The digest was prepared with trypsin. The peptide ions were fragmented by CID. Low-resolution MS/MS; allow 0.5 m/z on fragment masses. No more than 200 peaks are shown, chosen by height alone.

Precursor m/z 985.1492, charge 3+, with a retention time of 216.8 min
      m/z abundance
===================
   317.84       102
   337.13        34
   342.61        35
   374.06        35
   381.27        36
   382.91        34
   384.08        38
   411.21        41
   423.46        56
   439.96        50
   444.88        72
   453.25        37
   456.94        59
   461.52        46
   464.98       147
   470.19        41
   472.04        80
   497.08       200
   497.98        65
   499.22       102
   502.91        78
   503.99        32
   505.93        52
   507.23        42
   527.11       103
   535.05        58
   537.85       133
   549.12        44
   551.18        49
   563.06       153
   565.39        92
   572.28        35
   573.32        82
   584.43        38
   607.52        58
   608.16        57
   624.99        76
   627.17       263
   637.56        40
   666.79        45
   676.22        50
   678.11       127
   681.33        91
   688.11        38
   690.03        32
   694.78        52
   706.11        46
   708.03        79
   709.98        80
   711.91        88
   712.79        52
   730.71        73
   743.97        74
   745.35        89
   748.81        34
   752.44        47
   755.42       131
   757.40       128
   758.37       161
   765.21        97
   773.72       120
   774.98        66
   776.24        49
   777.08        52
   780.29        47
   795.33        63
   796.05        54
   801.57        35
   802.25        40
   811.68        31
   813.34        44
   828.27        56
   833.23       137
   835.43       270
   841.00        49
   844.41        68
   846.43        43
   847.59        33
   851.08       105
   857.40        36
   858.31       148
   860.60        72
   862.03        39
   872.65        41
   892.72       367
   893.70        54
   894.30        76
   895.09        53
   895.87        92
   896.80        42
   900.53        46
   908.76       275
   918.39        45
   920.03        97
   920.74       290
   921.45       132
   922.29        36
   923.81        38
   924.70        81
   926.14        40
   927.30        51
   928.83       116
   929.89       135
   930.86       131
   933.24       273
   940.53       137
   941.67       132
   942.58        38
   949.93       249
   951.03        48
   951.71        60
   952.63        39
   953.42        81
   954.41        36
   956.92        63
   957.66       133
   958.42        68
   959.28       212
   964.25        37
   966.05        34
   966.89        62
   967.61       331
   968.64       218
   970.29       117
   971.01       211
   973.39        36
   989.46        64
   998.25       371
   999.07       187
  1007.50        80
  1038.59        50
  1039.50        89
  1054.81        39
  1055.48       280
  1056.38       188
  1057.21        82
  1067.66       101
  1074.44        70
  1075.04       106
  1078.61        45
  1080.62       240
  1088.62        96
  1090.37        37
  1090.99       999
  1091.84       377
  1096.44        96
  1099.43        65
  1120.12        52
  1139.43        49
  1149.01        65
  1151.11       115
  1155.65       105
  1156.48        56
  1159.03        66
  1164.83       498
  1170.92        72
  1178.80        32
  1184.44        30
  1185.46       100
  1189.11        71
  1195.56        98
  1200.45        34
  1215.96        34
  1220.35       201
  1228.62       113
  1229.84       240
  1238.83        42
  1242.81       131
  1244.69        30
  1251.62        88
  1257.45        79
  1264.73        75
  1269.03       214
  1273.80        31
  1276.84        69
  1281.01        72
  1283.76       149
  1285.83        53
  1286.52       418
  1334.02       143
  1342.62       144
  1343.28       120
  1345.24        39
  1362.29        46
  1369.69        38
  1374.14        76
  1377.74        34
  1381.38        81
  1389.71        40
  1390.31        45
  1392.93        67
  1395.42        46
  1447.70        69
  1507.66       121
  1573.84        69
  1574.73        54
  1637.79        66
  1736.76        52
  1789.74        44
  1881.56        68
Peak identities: 1090.99 y19++ | 1164.83 y20++ | 1286.52 y22++ | 998.25 b18++ | 892.72 y15++ | 1055.48 b10+ or y18++ | 933.24 y24+++ or b17++ | 835.43 y14++ | 949.93 y16++ | 858.31 y7+ | 1342.62 y23++ | 940.53 b9-H2O+ | 755.42 b7-H2O+ | 757.40 y6+ | 1228.62 y21++ | 1088.62 y9+ | 1039.50 b19-H2O++ | 1251.62 y10+ | 924.70 b17-H2O++ | 844.41 b8+
Proposed peptide: GVILDQFANPDNPLAHYETTGPELWR (very high)
Mods: none; Formula: C134H197N35O41; Calculated monoisotopic mass: 2952.4406 Da; Mass error: -5.0 ppm; Intensity explained: 25%; Bond coverage: 14 of 25; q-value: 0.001; Precursor neutral mass: 2952.426 Da